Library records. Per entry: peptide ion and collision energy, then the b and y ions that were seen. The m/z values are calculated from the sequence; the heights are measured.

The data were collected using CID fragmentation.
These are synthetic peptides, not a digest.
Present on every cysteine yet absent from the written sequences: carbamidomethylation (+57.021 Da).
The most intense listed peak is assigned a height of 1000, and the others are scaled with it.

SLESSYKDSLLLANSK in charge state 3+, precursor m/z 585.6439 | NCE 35
(201.123 90) [b2];(234.145 20) [y2];(266.658 30) [y5++];(323.200 210) [y6++];(330.166 40) [b3];
(348.188 150) [y3];(379.742 30) [y7++];(417.198 20) [b4];(419.225 810) [y4];(423.258 10) [y8++];
(455.711 20) [b8++];(480.772 10) [y9++];(499.227 100) [b9++];(504.230 30) [b5];(532.309 1000) [y5];
(544.819 30) [y10++];(555.769 650) [b10++];(612.311 760) [b11++];(626.351 100) [y11++];(645.393 720) [y6];
(667.293 40) [b6];(668.853 770) [b12++];(669.867 200) [y12++];(704.372 250) [b13++];(713.383 290) [y13++];
(758.477 40) [y7];(761.393 60) [b14++];(777.904 830) [y14++];(795.388 50) [b7];(804.909 40) [b15++];
(845.509 10) [y8];(910.415 20) [b8];(960.536 10) [y9];(997.447 70) [b9];(1110.531 250) [b10];
(1223.615 60) [b11]